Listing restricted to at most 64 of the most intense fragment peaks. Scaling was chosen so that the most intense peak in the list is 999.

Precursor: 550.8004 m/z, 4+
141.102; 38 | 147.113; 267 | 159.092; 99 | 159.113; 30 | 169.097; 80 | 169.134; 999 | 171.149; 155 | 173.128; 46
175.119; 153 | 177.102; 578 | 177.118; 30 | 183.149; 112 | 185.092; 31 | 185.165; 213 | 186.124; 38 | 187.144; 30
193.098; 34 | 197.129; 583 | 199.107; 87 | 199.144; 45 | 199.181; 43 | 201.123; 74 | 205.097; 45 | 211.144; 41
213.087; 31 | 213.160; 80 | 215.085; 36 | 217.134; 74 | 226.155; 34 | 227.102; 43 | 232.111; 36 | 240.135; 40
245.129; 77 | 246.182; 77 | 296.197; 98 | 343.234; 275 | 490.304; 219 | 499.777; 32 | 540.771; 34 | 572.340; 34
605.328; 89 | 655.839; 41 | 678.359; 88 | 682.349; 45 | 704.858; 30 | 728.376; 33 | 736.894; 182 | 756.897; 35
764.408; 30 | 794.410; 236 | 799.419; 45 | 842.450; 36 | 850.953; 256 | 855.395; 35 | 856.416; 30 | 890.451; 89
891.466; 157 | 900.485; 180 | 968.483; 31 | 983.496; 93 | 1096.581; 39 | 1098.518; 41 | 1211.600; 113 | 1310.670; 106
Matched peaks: 147.113 -> y1 +K, 246.182 -> y2 +V, 343.234 -> y3 +P, 490.304 -> y4 +F, 605.328 -> y5 +D, 736.894 -> y13++, 794.410 -> y14++ +D, 850.953 -> y15++ +L, 900.485 -> y16++ +V, 499.777 -> y18++++ +PV, 205.097 -> b2 +GF, 728.376 -> y13-NH3++, 177.102 -> a2, 296.197 -> internal PVV
Match: GFPVVLDSPRDGNLKDFPVK
Confidence: firm, 99%
Mods: none
Monoisotopic mass: 2199.1688 Da
Precursor error: +1.7 ppm
Intensity explained: 36%
Backbone bonds with an ion: 10 of 19
Protein: Peptidyl arginine deiminase 2 (PADI2, F6ZCA4)
Species: Equus caballus
Neutral mass: 2199.172 Da
Residues whose order the peaks leave open: G1-F2, P3-V4, S8-K15

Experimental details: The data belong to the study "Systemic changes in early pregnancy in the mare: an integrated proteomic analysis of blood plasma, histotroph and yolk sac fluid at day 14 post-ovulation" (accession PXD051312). Origin (species): Equus caballus. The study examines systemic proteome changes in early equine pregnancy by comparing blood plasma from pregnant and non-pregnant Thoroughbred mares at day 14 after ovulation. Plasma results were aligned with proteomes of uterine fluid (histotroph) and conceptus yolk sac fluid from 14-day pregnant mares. The peptides come from proteins digested with trypsin. Fragmentation technique: HCD.